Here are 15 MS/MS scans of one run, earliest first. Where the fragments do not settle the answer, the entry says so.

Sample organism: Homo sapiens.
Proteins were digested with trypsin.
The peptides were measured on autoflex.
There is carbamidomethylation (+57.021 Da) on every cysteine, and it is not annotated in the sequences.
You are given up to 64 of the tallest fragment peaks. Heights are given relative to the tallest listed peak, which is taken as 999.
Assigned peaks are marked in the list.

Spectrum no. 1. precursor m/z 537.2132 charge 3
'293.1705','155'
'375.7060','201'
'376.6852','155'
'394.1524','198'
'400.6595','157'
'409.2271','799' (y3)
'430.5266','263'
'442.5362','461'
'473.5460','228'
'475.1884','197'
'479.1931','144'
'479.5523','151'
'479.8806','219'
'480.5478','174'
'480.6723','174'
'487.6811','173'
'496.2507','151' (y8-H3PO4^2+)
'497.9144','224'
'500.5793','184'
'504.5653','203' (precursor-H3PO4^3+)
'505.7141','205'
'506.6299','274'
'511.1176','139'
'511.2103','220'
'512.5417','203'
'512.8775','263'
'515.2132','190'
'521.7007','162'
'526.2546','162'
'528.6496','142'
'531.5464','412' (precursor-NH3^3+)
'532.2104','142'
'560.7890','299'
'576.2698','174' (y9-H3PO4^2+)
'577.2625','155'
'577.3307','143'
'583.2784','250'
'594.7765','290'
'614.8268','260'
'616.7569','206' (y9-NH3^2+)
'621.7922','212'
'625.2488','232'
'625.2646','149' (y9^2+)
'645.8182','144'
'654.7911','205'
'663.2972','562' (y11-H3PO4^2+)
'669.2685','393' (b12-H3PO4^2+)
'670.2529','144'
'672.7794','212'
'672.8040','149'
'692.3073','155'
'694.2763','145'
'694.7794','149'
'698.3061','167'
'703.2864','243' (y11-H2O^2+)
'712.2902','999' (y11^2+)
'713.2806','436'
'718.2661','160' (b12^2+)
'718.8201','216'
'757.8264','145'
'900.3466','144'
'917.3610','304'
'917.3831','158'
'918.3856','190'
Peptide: GESSCDRLT[+79.9663]DPHR
Confidence: 0.85
Matched intensity: 30% | Backbone bonds with an ion: 4 of 12

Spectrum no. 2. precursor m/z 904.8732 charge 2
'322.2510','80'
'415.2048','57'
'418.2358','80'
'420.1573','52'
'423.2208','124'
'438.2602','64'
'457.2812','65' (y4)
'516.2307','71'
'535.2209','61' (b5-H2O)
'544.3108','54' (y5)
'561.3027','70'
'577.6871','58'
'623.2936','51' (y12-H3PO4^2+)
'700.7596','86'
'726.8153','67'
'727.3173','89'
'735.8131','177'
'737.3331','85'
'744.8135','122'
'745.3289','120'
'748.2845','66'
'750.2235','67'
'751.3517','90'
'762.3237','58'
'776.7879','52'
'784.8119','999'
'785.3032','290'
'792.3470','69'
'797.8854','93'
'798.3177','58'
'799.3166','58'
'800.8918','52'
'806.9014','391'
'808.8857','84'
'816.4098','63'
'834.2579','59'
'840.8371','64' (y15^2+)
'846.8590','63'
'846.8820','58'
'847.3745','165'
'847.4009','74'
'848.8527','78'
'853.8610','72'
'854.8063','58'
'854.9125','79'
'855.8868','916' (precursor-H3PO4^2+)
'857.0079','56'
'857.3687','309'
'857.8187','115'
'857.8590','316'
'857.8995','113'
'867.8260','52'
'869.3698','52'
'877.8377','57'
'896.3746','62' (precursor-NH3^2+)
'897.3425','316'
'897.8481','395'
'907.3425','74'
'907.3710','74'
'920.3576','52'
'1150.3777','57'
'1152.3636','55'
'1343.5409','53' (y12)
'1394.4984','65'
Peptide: KS[+79.9663]LGSTEGES[+79.9663]ESRPGK
Confidence: 0.30
Alternatives: KS[+79.9663]LGS[+79.9663]TEGESESRPGK (0.25); KS[+79.9663]LGST[+79.9663]EGESESRPGK (0.15); KS[+79.9663]LGSTEGESES[+79.9663]RPGK (0.15)
Too few site-determining ions to place the modification firmly.
Source protein: Regulator of G-protein signaling 14 (RGS14, O43566)

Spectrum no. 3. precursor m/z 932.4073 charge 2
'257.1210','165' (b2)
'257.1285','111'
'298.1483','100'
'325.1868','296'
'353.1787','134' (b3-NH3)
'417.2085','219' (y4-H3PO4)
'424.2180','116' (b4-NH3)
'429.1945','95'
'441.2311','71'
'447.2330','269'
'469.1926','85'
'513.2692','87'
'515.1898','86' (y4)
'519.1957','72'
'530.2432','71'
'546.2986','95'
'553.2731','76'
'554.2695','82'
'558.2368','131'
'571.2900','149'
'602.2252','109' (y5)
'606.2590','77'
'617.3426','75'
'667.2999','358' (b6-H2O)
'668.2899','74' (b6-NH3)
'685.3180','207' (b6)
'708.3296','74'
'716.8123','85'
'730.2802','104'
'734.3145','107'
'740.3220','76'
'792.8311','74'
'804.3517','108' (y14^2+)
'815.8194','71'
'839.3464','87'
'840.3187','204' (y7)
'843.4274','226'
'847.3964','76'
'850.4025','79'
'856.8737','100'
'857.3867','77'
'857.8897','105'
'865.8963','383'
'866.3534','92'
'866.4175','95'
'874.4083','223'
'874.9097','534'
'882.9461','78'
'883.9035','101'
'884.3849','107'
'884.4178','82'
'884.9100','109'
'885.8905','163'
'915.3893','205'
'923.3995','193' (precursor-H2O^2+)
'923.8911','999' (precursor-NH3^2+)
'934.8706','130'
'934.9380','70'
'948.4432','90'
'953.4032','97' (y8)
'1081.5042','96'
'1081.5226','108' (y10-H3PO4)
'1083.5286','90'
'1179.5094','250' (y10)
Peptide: QQIAEDPELTHSS[+79.9663]SNK
Confidence: 0.40
Alternatives: QQIAEDPELTHSSS[+79.9663]NK (0.35); QQIAEDPELTHS[+79.9663]SSNK (0.10)
Too few site-determining ions to place the modification firmly.
Source protein: Ras-related protein Rab-23 (RAB23, Q9ULC3)

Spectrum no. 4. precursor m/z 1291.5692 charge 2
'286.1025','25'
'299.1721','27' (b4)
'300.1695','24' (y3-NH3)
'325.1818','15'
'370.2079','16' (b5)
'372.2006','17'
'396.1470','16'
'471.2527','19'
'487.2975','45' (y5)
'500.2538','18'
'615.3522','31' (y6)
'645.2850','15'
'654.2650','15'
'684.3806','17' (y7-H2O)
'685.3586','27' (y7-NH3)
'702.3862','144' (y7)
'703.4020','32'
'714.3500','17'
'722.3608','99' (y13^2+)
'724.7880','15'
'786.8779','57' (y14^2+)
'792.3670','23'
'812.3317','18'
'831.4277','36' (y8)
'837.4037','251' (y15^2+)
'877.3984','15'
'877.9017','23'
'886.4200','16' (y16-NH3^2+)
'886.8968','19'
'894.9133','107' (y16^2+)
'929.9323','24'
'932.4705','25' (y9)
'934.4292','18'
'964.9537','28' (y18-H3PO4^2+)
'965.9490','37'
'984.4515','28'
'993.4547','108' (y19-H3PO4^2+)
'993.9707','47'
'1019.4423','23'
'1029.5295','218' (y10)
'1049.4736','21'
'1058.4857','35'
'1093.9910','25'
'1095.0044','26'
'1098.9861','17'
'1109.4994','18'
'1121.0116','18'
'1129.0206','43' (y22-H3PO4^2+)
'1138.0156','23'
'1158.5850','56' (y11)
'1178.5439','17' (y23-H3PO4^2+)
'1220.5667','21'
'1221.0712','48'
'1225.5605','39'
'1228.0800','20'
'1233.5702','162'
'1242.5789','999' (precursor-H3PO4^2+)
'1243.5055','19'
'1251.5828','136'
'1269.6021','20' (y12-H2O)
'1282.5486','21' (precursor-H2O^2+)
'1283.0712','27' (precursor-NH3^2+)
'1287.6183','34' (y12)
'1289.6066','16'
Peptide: GAVAAEGAS[+79.9663]DTEREEPTESQGLAAR
Confidence: 0.98
Matched intensity: 69% | Backbone bonds with an ion: 14 of 24 | Source protein: PHD and RING finger domain-containing protein 1 (PHRF1, Q9P1Y6)

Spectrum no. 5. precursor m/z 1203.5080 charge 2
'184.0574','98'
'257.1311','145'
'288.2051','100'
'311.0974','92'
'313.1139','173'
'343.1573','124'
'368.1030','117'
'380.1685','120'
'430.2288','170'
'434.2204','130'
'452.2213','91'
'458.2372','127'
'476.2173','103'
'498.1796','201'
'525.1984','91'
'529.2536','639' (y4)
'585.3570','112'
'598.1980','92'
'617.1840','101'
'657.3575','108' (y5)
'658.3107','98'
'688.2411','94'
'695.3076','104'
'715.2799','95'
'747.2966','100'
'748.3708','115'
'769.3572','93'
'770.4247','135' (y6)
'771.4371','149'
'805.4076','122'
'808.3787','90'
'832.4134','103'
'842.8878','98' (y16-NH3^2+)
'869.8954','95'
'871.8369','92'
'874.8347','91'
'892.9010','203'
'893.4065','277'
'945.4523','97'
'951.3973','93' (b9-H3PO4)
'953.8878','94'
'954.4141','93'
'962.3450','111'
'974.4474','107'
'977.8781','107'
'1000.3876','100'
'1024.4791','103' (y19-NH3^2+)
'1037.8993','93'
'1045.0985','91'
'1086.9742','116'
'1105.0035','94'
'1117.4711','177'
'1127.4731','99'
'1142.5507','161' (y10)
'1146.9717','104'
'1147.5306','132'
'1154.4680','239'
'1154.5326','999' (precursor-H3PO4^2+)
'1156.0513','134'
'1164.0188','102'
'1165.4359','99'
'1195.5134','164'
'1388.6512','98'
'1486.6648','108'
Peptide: S[+79.9663]SSISYSQESGAAADDIKPCPR
Confidence: 0.40

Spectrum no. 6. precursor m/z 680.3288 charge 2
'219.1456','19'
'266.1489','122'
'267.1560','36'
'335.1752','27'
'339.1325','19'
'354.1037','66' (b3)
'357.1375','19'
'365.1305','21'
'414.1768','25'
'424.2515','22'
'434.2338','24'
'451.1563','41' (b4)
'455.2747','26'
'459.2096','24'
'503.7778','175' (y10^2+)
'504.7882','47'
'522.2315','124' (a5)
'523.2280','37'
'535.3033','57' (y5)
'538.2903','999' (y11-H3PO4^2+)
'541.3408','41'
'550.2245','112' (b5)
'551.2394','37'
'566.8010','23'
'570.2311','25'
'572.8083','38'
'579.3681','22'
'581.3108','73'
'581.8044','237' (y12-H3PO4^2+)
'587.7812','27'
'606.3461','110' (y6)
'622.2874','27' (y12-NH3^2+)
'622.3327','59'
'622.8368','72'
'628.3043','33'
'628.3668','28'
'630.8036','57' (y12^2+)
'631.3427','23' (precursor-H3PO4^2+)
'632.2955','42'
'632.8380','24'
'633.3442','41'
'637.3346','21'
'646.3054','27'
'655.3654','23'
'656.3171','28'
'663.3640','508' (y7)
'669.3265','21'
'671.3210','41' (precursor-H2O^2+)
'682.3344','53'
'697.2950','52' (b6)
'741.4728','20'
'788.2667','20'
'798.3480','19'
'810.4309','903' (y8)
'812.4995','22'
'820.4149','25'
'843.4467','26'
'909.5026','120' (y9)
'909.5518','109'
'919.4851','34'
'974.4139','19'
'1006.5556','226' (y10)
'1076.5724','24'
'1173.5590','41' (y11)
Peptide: VSS[+79.9663]PVFGATSSIK
Confidence: 0.99
Matched intensity: 72% | Backbone bonds with an ion: 8 of 12 | Source protein: DNA endonuclease RBBP8 (RBBP8, Q99708)

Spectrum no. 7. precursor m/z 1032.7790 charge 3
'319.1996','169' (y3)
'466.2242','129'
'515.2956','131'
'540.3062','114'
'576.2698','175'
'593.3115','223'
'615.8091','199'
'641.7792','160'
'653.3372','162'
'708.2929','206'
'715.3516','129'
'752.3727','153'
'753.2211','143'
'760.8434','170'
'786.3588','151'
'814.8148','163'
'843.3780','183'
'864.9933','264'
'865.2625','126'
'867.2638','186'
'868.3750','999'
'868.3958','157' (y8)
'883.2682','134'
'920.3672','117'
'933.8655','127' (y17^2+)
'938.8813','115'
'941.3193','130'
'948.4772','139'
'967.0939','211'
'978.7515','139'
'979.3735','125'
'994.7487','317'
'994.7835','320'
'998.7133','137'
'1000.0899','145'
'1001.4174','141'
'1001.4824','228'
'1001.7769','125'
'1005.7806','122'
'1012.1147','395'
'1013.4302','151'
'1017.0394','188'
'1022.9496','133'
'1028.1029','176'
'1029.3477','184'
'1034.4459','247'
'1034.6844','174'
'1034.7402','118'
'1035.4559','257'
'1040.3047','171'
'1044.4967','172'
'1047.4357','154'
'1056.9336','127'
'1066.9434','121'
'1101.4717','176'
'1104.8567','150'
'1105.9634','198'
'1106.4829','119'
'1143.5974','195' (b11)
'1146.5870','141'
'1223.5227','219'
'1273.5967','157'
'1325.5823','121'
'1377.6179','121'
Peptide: LTALNDSSLDLSM[+15.9949]DSDNSM[+15.9949]SVPS[+79.9663]PTSATK
Confidence: 0.45

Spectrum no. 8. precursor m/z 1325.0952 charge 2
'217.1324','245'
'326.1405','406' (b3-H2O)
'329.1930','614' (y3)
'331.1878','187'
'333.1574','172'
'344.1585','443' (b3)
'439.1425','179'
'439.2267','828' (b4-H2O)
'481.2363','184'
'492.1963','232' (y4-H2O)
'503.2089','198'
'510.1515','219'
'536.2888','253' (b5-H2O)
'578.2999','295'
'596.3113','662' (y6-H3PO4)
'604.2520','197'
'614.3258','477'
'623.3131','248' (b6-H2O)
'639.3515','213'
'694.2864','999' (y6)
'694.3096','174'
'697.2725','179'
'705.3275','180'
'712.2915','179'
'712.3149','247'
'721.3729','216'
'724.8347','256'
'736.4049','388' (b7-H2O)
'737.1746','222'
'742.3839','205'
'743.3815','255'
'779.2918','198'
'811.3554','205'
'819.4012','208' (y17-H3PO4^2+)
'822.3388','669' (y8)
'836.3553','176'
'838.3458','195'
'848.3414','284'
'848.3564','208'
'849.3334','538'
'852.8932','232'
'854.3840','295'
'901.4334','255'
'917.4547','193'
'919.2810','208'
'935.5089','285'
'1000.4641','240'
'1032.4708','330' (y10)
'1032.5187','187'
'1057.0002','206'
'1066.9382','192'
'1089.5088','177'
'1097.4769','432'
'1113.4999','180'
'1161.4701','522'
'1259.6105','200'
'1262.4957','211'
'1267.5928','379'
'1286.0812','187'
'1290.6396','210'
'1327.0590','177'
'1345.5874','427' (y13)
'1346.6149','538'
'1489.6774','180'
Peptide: QQSLPSLCSTSDPDTPLGAPST[+79.9663]PGR
Confidence: 0.70
Alternatives: QQSLPSLCSTSDPDTPLGAPS[+79.9663]TPGR (0.20)
Too few site-determining ions to place the modification firmly.
Source protein: Protein Shroom3 (SHROOM3, Q8TF72)

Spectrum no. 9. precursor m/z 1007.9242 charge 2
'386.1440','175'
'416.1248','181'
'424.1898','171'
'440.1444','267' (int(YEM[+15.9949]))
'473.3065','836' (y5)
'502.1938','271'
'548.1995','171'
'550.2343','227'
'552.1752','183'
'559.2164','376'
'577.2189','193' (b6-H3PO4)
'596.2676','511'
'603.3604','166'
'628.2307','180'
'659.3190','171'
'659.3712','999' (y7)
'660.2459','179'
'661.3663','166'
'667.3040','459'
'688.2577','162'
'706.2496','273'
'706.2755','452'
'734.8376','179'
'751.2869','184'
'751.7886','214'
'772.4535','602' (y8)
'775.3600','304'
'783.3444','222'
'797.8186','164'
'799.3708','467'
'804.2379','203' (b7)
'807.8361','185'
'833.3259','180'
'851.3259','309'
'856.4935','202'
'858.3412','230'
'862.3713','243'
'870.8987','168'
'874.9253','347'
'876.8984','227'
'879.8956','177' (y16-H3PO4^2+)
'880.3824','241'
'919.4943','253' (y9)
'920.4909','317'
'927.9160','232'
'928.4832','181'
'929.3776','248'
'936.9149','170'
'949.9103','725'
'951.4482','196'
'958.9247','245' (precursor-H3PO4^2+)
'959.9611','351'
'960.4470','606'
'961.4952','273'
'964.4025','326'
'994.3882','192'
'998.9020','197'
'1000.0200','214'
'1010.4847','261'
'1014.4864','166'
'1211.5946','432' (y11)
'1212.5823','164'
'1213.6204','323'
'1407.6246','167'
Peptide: TGYES[+79.9663]GEYEM[+15.9949]LGEGLGVK
Confidence: 0.85
Matched intensity: 23% | Backbone bonds with an ion: 5 of 17 | Source protein: Dynactin subunit 2 (DCTN2, Q13561)

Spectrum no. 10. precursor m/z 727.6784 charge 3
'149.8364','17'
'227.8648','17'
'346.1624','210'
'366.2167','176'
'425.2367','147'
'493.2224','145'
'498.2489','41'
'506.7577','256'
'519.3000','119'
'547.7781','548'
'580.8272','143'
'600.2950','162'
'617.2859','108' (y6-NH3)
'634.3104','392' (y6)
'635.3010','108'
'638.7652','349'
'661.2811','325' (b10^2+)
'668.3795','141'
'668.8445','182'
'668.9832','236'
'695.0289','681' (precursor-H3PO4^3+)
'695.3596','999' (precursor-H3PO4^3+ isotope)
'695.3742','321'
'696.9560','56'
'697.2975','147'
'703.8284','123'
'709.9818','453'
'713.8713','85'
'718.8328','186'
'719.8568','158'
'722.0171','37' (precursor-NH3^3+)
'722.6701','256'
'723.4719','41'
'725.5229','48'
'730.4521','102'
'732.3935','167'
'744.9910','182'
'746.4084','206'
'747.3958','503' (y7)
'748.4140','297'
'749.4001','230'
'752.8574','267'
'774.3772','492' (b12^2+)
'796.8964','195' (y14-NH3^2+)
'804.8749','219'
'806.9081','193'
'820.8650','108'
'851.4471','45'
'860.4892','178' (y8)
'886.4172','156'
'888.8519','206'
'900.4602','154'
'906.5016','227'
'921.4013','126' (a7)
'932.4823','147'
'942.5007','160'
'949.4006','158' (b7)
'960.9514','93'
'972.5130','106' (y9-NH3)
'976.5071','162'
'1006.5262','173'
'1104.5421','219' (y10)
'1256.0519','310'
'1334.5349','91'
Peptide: KY[+79.9663]SIFTEKDEILSDVASR
Confidence: 0.55
Alternatives: KYS[+79.9663]IFTEKDEILSDVASR (0.30); KYSIFT[+79.9663]EKDEILSDVASR (0.05)
Too few site-determining ions to place the modification firmly.
Source protein: Cysteine protease ATG4B (ATG4B, Q9Y4P1)

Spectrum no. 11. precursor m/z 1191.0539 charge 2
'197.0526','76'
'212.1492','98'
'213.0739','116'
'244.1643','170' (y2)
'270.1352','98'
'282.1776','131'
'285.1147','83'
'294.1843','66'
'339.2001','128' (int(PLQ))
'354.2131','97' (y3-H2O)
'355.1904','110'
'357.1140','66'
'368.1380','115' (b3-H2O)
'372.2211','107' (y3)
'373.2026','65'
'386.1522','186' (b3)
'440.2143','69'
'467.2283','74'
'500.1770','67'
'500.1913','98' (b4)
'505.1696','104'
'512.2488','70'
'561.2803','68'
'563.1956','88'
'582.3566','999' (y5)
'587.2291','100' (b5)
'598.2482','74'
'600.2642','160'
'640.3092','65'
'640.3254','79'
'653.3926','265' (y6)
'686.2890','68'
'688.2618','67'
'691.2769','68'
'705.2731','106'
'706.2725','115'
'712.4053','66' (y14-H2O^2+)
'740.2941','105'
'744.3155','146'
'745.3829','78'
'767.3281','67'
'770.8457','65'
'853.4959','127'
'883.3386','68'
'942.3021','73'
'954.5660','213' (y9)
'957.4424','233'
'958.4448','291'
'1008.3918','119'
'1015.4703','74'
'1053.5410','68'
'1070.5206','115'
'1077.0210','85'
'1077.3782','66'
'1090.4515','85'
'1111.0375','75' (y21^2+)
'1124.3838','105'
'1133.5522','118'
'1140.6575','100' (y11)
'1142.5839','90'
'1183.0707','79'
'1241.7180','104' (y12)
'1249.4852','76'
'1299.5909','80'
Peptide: CPQNSS[+79.9663]GETVTSVTSLAPLQPK
Confidence: 0.45
Alternatives: CPQNSSGET[+79.9663]VTSVTSLAPLQPK (0.40); CPQNS[+79.9663]SGETVTSVTSLAPLQPK (0.05)
Too few site-determining ions to place the modification firmly.
Source protein: V-set and transmembrane domain-containing protein 4 (VSTM4, Q8IW00)

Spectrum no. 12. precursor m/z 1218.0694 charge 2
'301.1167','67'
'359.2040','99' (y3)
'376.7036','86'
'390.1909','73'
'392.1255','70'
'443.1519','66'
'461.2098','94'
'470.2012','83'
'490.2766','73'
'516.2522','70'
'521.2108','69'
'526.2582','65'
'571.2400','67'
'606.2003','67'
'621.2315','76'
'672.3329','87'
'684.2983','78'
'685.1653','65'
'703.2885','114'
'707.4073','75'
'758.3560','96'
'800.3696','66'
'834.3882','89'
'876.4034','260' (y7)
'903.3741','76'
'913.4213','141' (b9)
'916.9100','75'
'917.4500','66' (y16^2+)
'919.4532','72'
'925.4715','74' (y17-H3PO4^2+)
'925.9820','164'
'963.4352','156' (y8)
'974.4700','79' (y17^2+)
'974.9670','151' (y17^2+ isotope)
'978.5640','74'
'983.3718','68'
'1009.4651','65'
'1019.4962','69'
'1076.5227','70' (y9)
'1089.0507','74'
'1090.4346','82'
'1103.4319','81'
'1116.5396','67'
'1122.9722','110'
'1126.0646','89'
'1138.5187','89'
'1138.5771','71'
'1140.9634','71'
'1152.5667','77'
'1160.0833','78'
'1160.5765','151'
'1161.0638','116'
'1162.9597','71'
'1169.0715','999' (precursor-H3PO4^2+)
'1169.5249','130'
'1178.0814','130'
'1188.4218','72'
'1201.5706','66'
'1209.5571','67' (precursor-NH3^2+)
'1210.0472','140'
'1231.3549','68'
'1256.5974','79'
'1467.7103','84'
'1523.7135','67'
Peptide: GSDIDNPTLTVMDISPPS[+79.9663]RSPR
Confidence: 0.60
Alternatives: GSDIDNPTLTVMDISPPSRS[+79.9663]PR (0.25)
Too few site-determining ions to place the modification firmly.
Source protein: Mitogen-activated protein kinase kinase kinase 2 (MAP3K2, Q9Y2U5)

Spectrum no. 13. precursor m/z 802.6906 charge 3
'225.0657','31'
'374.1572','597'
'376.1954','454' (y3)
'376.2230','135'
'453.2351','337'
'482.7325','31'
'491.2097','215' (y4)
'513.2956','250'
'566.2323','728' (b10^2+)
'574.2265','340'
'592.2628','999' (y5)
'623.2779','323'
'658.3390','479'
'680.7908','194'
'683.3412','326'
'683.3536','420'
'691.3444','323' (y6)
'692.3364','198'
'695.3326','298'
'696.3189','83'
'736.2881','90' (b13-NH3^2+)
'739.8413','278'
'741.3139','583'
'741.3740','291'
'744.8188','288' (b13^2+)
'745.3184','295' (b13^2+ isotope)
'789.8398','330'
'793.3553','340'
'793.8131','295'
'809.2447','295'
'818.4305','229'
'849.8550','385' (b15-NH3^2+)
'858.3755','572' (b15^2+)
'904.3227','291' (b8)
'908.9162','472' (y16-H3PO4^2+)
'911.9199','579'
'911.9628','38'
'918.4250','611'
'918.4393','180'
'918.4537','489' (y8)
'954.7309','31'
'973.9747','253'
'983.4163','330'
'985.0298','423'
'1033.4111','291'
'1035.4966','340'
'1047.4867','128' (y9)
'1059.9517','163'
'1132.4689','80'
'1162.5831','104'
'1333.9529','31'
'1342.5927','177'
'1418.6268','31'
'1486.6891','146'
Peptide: HPSAVT[+79.9663]ACNLDLENLVTDSNR
Confidence: 0.55
Alternatives: HPS[+79.9663]AVTACNLDLENLVTDSNR (0.35)
Too few site-determining ions to place the modification firmly.
Source protein: Coatomer subunit gamma-1 (COPG1, Q9Y678)

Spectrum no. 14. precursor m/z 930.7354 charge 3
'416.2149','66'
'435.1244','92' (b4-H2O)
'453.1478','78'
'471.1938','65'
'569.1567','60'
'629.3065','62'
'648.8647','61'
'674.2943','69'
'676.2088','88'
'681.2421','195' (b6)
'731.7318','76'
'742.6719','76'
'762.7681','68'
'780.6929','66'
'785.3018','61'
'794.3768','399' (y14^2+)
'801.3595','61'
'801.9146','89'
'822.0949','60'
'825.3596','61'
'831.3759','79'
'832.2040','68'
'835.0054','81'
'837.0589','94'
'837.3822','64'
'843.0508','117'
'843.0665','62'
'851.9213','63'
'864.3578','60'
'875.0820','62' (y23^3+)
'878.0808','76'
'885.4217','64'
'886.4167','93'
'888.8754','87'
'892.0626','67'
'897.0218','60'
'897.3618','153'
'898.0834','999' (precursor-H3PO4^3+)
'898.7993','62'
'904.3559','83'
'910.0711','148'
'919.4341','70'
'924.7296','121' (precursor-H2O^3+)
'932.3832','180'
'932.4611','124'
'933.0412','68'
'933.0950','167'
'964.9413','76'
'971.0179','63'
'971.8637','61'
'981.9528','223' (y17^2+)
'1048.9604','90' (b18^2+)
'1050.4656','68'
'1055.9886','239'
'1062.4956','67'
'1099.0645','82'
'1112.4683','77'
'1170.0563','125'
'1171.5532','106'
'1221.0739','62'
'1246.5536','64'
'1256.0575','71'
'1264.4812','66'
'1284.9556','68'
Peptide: S[+79.9663]PSTDIFDM[+15.9949]IPFSPISHQSSM[+15.9949]PTR
Confidence: 0.55

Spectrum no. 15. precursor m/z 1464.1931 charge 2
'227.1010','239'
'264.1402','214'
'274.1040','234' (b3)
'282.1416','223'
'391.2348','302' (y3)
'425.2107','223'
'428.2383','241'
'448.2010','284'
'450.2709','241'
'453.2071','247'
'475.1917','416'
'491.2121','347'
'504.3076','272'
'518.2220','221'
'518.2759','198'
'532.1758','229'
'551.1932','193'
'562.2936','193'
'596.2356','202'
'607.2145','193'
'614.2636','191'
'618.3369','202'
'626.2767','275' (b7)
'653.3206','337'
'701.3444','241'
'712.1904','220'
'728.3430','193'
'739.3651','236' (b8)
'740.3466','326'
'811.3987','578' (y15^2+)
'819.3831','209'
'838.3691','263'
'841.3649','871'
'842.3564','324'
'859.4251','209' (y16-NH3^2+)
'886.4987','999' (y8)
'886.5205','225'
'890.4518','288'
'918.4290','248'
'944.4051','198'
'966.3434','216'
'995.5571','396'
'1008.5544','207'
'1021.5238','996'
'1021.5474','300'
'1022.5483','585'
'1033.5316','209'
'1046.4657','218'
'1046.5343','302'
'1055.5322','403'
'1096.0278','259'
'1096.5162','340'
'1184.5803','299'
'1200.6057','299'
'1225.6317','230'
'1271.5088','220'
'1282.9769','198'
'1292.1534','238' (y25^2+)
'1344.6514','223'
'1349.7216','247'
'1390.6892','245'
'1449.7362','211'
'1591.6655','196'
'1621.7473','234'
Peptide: DSAAPSPIPGADNLSADPVVS[+79.9663]PPTSIPFK
Confidence: 0.80
Alternatives: DSAAPSPIPGADNLS[+79.9663]ADPVVSPPTSIPFK (0.05)
Too few site-determining ions to place the modification firmly.
Source protein: FK506-binding protein 15 (FKBP15, Q5T1M5)